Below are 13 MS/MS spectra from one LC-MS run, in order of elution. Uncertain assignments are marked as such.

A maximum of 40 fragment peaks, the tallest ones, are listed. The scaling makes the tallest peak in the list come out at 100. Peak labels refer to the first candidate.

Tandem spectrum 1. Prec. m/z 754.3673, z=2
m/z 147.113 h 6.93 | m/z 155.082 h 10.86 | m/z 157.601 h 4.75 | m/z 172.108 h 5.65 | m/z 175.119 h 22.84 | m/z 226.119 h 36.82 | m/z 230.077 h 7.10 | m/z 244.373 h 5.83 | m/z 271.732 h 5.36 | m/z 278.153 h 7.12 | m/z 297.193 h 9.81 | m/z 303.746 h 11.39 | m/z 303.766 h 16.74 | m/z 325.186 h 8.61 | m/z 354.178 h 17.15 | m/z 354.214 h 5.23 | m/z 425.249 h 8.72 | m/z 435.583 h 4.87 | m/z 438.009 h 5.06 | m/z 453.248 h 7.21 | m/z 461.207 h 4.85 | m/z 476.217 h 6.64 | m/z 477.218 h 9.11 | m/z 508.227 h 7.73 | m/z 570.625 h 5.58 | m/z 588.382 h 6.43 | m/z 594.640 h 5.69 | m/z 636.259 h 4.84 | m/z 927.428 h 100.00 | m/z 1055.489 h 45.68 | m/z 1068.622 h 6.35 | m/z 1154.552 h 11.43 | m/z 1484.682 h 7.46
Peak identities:
- y1, 175.119
- y4, 461.207
- y10, 927.428
- y12, 1055.489
- y13, 1154.552
- b3, 226.119
- b5, 354.178
- b6, 453.248
- a6, 425.249
- int. PG, 155.082
- int. PGAV, 325.186
Candidate peptides:
1. GAPGAVGAP[+15.9949]GPAGANGDR (prob. 35%)

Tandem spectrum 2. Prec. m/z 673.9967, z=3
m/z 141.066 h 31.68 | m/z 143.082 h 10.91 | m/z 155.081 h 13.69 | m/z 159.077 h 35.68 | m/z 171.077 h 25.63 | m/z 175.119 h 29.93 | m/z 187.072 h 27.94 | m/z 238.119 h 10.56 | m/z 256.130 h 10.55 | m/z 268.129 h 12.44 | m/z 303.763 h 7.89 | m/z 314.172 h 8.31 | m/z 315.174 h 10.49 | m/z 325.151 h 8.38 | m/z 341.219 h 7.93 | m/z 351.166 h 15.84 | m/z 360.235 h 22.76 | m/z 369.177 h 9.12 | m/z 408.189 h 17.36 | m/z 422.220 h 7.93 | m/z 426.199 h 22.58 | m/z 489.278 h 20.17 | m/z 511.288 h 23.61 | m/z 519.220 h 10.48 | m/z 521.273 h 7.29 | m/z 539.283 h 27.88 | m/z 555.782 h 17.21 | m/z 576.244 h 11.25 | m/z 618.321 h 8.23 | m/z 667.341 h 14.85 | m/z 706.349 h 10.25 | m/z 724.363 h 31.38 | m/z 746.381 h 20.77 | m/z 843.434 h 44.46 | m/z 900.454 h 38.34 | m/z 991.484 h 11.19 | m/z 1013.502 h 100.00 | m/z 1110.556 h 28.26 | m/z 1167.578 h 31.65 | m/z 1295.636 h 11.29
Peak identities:
- y1, 175.119
- y3, 360.235
- y4, 489.278
- y5, 618.321
- y7, 746.381
- y8, 843.434
- y8^2, 422.220
- y9, 900.454
- y10, 1013.502
- y11, 1110.556
- y11^2, 555.782
- y12, 1167.578
- y13, 1295.636
- b2, 187.072
- y15-H2O^2, 724.363
- a2, 159.077
- int. P[+15.9949]G-CO, 143.082
- int. GP, 155.081
- int. P[+15.9949]G, 171.077
- int. GPT-H2O, 238.119
- int. GPT, 256.130
- int. P[+15.9949]GP, 268.129
- int. GPP[+15.9949]G, 325.151
- int. P[+15.9949]GPT, 369.177
- int. P[+15.9949]GPTG, 426.199
- int. P[+15.9949]GPTGI, 539.283
Candidate peptides:
1. GEP[+15.9949]GPTGIQGPP[+15.9949]GPAGEEGKR (prob. 65%)

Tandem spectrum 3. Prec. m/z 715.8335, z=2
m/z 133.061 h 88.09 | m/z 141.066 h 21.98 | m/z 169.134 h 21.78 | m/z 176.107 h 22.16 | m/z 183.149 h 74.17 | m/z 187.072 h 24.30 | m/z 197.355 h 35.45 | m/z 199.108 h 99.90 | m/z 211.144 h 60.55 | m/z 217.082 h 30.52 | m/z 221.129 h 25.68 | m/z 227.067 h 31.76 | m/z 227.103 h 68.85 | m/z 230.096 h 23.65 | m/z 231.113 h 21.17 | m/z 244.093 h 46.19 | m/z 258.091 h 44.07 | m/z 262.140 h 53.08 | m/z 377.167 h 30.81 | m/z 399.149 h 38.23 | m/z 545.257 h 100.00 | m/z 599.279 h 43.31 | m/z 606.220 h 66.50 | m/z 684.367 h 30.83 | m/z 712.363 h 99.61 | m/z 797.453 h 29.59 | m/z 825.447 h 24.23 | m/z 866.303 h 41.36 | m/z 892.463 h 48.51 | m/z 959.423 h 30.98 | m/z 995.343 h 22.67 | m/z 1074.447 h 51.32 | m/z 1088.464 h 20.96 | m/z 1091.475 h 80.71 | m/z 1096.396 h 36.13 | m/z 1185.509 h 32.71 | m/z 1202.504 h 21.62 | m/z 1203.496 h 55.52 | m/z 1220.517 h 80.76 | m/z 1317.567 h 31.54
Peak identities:
- y1, 133.061
- y5, 606.220
- y9, 1091.475
- y10, 1220.517
- y11, 1317.567
- b2, 211.144
- b6, 712.363
- b7, 825.447
- y2-H2O, 244.093
- y9-NH3, 1074.447
- y10-H2O, 1202.504
- y10-NH3, 1203.496
- a2, 183.149
- a6, 684.367
- a7, 797.453
- int. PE-CO, 199.108
- int. ES, 217.082
- int. PE, 227.103
- int. PC[+57.0215]-CO, 230.096
- int. PC[+57.0215], 258.091
- int. PESER, 599.279
Candidate peptides:
1. LPESERLPC[+57.0215]SEN (prob. 99%)
Mass error: +1.2 ppm; Matched intensity: 64%; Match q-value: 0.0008; Protein match: Albumin (ALB, P35747); Location: 463-474; Stretches of unproven order: S4-R6, P8-E11

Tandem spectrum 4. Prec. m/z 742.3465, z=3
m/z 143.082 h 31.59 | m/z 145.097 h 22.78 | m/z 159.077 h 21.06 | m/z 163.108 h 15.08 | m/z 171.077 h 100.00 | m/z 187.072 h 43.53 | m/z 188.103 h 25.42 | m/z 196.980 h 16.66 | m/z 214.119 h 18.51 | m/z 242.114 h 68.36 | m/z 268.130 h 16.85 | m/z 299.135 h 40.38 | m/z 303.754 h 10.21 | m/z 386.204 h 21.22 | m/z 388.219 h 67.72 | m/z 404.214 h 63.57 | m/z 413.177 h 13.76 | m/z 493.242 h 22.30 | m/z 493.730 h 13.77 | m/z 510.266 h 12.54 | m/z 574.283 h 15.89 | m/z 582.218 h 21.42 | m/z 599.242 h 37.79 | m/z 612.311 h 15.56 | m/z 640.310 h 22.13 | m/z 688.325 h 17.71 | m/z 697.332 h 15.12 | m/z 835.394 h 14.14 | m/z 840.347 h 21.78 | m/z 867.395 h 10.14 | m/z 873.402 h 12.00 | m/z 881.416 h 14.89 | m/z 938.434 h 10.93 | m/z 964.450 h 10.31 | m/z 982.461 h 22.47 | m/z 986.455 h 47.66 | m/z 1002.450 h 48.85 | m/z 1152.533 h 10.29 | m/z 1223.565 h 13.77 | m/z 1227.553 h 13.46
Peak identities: -
Candidate peptides: unidentified

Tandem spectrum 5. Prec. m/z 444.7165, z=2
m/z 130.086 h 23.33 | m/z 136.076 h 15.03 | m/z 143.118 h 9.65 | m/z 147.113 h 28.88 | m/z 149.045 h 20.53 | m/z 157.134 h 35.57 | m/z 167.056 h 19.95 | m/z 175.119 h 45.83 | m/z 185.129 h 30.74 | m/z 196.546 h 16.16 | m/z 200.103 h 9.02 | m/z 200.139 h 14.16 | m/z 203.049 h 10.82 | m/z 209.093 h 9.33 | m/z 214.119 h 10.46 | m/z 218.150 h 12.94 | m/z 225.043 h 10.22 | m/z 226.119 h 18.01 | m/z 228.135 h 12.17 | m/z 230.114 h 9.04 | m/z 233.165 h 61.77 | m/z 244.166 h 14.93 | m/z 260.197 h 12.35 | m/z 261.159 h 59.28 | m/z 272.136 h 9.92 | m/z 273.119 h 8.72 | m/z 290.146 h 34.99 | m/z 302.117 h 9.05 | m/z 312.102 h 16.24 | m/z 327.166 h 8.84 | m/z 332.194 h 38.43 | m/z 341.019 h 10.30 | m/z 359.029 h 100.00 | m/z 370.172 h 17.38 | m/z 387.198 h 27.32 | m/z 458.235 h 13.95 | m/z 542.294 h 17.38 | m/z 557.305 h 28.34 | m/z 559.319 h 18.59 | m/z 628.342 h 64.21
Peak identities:
- y1, 147.113
- y2, 261.159
- y3, 332.194
- y5, 559.319
- y1-NH3, 130.086
- y5-NH3, 542.294
- b3-H2O, 312.102
- a2, 203.049
- a3, 302.117
Candidate peptides:
1. C[+39.9949]SVNLANK (prob. 70%)

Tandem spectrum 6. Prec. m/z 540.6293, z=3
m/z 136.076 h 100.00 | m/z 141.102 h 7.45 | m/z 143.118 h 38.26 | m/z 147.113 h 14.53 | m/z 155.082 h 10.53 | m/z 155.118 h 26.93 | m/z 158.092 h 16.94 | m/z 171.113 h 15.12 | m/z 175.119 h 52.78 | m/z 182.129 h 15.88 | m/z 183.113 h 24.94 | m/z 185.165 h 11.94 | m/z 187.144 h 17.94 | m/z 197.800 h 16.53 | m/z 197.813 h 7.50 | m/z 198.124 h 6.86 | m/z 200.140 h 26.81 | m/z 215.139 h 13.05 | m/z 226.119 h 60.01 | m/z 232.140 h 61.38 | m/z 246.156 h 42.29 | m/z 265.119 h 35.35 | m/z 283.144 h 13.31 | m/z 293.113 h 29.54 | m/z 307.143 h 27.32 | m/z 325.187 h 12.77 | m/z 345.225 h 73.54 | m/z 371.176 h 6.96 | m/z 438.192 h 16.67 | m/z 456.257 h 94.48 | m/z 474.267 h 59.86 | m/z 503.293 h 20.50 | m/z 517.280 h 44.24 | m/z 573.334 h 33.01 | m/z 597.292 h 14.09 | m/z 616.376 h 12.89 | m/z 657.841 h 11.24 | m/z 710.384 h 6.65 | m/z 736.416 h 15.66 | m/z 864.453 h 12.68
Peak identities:
- y1, 175.119
- y2, 232.140
- y3, 345.225
- y5, 597.292
- y6, 710.384
- b2, 200.140
- y1-NH3, 158.092
- b2-H2O, 182.129
- b2-NH3, 183.113
- b10-H2O^2, 503.293
- int. PQV, 325.187
Candidate peptides:
1. KAPQVSTPTLVEIGR plus an aluminium ion in place of three protons (+23.958 Da), site not determined (prob. 40%)

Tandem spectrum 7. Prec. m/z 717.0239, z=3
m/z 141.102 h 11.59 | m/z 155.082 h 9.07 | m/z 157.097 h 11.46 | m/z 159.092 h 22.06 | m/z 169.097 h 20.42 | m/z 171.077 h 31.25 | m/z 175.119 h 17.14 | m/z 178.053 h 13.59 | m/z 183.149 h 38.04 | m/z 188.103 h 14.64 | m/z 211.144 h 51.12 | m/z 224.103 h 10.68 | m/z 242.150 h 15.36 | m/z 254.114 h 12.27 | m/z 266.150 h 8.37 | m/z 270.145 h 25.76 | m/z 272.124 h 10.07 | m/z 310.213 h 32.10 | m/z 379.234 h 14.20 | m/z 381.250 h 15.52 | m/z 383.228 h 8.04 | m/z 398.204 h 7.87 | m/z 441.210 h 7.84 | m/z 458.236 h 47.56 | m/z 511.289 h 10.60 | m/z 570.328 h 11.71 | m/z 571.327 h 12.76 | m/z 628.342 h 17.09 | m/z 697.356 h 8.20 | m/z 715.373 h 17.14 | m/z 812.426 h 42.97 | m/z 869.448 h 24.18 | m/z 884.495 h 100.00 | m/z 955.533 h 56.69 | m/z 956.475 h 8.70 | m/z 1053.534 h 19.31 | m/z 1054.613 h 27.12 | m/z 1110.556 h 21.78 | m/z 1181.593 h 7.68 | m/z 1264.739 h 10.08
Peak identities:
- y1, 175.119
- y4, 458.236
- y6, 628.342
- y7, 715.373
- y8, 812.426
- y9, 869.448
- y10, 956.475
- y11, 1053.534
- y12, 1110.556
- y13, 1181.593
- b8, 697.356
- y4-NH3, 441.210
- y8-NH3^2, 398.204
- a3, 272.124
- int. LGA, 242.150
- int. P[+15.9949]GV, 270.145
- int. P[+15.9949]GVL, 383.228
- int. P[+15.9949]GVLGA, 511.289
Candidate peptides:
1. GEP[+15.9949]GVLGAP[+15.9949]GTAGPSGPSGLPGER (prob. 65%)

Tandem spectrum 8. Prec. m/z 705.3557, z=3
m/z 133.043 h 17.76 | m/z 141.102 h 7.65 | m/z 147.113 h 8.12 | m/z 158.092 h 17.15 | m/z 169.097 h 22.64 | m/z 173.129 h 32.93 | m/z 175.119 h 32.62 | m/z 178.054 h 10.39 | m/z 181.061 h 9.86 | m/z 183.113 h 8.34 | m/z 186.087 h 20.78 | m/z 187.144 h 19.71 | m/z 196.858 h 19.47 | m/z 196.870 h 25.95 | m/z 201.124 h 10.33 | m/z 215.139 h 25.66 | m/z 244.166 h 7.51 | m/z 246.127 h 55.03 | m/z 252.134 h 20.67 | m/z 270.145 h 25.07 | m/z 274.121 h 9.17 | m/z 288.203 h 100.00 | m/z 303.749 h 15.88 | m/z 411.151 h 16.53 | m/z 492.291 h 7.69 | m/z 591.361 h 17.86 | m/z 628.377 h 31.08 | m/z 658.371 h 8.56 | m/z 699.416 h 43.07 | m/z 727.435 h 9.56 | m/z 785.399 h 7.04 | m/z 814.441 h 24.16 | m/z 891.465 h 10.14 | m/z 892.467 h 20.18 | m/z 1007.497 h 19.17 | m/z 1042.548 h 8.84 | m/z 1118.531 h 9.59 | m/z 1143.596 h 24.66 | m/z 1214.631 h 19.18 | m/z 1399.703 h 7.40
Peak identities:
- y1, 175.119
- y2, 288.203
- y5, 628.377
- y6, 699.416
- y7, 814.441
- y9, 1042.548
- y10, 1143.596
- y11, 1214.631
- y13, 1399.703
- y17^2, 891.465
- y1-NH3, 158.092
- b4-H2O, 411.151
- int. PA-CO, 141.102
- int. PA, 169.097
- int. NA, 186.087
- int. TI-CO, 187.144
- int. TI, 215.139
- int. PAT-H2O, 252.134
- int. PAT, 270.145
Candidate peptides:
1. ESDPATINAATDLDAPKDLR as its M+1 isotope (prob. 99%)
Matched intensity: 59%; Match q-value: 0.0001; Protein match: Tenascin (TNC, A0A3Q2HD92); Location: 973-992; Stretches of unproven order: E1-D3, P4-I7, N8-A9, D12-L13, P16-D18

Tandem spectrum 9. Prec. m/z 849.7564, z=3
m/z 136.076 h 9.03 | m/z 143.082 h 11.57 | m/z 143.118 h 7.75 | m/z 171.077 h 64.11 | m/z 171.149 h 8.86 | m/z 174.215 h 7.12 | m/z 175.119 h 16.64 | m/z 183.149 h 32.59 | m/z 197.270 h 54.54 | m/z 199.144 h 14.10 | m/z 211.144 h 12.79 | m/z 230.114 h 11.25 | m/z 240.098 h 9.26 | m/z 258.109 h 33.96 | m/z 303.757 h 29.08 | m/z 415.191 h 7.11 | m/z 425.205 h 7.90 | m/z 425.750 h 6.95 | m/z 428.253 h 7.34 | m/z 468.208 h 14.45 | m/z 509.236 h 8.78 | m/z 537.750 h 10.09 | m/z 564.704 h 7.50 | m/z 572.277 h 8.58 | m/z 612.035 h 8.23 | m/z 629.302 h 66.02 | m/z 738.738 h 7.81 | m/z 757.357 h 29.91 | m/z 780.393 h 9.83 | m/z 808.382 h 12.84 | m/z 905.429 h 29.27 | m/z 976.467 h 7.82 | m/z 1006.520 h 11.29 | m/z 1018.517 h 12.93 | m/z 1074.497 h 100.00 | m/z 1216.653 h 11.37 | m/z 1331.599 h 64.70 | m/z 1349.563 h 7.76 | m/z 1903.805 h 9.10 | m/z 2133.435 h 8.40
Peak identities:
- y1, 175.119
- y5, 572.277
- y6, 629.302
- y7, 757.357
- y10, 1074.497
- y10^2, 537.750
- y13, 1331.599
- b2, 199.144
- b13, 1216.653
- a2, 171.149
- int. P[+15.9949]G-CO, 143.082
- int. P[+15.9949]G, 171.077
- int. PL-CO, 183.149
- int. PL, 211.144
- int. GAE-H2O, 240.098
- int. GAE, 258.109
- int. PP[+15.9949]GAE, 468.208
- int. P[+15.9949]GPP[+15.9949]GA, 509.236
Candidate peptides:
1. VVPLP[+15.9949]GPP[+15.9949]GAEGLP[+15.9949]GSP[+15.9949]GFQGPQGDR (prob. 30%)

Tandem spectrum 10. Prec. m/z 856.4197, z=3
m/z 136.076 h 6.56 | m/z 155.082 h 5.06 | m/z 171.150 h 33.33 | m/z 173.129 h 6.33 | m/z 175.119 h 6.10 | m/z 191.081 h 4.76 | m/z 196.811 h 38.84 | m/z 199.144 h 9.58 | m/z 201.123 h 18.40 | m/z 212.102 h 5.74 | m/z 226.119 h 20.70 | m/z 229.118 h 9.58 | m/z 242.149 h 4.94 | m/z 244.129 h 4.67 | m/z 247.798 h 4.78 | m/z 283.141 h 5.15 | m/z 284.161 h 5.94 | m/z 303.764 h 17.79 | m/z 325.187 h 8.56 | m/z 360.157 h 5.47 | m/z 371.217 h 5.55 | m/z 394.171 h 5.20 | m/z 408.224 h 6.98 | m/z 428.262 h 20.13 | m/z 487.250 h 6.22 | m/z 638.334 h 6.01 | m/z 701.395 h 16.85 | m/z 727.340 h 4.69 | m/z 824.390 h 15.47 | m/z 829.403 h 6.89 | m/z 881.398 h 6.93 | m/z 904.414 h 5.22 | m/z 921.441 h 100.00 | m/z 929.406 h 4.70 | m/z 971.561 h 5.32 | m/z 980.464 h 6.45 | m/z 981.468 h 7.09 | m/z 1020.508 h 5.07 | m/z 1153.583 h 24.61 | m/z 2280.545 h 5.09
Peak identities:
- y1, 175.119
- y7, 727.340
- y8, 824.390
- y9, 921.441
- y10, 1020.508
- b2, 199.144
- y9-NH3, 904.414
- a2, 171.150
- immonium Y, 136.076
Candidate peptides:
1. VVGGSGPEQEASFTVTVPPSAGSSYR as its M+1 isotope (prob. 60%)

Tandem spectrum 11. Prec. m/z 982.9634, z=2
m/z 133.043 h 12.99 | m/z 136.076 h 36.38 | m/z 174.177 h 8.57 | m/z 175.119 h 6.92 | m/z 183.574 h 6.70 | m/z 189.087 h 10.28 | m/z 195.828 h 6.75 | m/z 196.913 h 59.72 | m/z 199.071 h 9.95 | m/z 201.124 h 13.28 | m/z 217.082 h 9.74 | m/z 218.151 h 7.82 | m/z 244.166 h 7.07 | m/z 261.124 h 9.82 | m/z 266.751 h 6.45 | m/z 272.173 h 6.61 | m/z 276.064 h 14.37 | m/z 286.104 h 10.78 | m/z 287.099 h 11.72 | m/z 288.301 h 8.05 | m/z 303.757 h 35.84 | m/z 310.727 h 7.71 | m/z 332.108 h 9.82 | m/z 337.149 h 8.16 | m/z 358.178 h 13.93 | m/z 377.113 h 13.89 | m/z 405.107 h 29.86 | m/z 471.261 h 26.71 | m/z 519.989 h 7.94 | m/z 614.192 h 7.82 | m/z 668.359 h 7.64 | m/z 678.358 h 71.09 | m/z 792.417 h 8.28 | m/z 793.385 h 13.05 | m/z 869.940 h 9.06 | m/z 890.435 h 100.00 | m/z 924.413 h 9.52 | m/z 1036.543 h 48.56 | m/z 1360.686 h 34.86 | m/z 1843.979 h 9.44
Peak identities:
- y1, 175.119
- y2, 272.173
- y6, 678.358
- y7, 793.385
- y8, 890.435
- y12, 1360.686
- a2, 201.124
- int. PPY, 358.178
- int. TC[+57.0215]D, 377.113
- int. PPYI, 471.261
- immonium C(cam), 133.043
- immonium Y, 136.076
Candidate peptides:
1. EVTC[+57.0215]DPPYIPN[+0.9840]GVYSPR (prob. 75%)

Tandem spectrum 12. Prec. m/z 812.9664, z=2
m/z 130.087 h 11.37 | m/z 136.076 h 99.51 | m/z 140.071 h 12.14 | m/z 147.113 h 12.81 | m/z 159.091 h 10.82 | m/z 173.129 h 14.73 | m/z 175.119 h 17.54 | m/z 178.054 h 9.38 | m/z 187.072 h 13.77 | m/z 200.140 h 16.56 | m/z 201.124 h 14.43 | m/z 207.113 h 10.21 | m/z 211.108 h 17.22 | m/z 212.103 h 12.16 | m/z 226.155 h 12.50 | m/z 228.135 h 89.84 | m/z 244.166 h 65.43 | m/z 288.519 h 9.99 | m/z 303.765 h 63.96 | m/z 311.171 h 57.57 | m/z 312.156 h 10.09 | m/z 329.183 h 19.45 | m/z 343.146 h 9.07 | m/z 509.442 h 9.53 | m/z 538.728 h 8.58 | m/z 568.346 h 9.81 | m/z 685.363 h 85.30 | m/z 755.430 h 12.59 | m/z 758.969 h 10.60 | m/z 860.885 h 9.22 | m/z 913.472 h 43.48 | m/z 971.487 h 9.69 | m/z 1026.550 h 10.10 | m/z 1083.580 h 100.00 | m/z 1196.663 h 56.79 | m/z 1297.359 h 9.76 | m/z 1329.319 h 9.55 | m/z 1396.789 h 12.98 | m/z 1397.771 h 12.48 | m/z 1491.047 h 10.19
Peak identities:
- y1, 175.119
- y6, 685.363
- y8, 913.472
- y9, 1026.550
- y10, 1083.580
- y11, 1196.663
- y13, 1396.789
- b2, 228.135
- b3, 329.183
- b2-NH3, 211.108
- b3-H2O, 311.171
- b3-NH3, 312.156
- a2, 200.140
- int. TV-CO, 173.129
- int. TV, 201.124
- int. PN, 212.103
Candidate peptides:
1. VQTVLGLVEPNELGR as its M+1 isotope (prob. 90%)
Matched intensity: 56%; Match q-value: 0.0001; Protein match: N-acetyltaurine hydrolase (PTER, A0A3Q2GT70); Location: 8-22; Stretches of unproven order: V1-Q2, V8-E9, P10-G14

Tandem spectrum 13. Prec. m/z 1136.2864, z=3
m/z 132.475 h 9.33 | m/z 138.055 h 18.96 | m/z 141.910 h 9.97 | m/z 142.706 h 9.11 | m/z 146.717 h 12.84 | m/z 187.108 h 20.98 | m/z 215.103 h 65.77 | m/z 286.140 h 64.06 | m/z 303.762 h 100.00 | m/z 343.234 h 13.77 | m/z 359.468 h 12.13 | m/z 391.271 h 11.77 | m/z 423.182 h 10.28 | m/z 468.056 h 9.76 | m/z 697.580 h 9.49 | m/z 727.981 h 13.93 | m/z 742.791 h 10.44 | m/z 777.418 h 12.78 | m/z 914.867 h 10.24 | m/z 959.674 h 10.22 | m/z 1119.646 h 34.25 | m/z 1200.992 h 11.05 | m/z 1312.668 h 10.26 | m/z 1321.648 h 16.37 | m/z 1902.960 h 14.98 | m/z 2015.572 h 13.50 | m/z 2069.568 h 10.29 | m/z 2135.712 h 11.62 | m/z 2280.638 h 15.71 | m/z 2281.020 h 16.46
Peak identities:
- y3, 343.234
- y11, 1119.646
- b2, 215.103
- b3, 286.140
- a2, 187.108
Candidate peptides:
1. DVAVPPGPEVTLTNNVTPAKDVAPPSEVAPVPVK as its M+2 isotope (prob. 55%)

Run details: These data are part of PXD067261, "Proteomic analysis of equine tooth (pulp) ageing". Sample from Equus caballus. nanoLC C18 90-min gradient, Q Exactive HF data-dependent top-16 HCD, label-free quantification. The sample: material: dental pulp of cheek tooth; extract: guanidine hydrochloride extract. The protease here was trypsin. Acquisition was done on Q Exactive HF.